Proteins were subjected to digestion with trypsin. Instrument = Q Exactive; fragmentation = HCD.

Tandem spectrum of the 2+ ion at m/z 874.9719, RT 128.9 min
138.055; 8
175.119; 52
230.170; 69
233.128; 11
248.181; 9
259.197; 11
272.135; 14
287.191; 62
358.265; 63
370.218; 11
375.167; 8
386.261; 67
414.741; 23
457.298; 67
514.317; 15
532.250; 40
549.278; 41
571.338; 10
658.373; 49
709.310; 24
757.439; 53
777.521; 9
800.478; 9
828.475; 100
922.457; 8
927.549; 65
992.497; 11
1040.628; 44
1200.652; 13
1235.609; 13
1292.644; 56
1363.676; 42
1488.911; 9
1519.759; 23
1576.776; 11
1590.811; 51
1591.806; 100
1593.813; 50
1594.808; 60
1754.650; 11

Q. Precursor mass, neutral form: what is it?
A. 1747.929 Da, found by subtracting 1.00728 from the m/z and multiplying the difference by 2.

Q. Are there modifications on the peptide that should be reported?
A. Yep: a TMT 6/10/11-plex tag on the N-terminus and carbamidomethylation on C11.

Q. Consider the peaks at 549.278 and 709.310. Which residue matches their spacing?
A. A gap of 160.032 fits cysteine (C) with carbamidomethylation, residue mass 160.031.

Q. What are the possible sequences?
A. (+229.16)-GVAGGSVAVLC(+57.02)PYNR
Assignment confidence: 99%
Also possible: none in contention

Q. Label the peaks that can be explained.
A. [(175.119, "y1"), (230.170, "tag ion"), (259.197, "a1"), (272.135, "y2-NH3"), (287.191, "b1"), (358.265, "a2"), (375.167, "int PYN"), (386.261, "b2"), (457.298, "b3"), (514.317, "b4"), (532.250, "y4-NH3"), (549.278, "y4"), (571.338, "b5"), (658.373, "b6"), (709.310, "y5"), (757.439, "b7"), (800.478, "a8"), (828.475, "b8"), (927.549, "b9"), (992.497, "y8"), (1040.628, "b10"), (1200.652, "b11"), (1235.609, "y11"), (1292.644, "y12"), (1363.676, "y13")]

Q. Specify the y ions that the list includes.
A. y1, y4, y5, y8, y11, y12 and y13.

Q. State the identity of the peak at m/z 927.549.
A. m/z 927.549 corresponds to b9, i.e. the first 9 residues (GVAGGSVAV), charge 1+.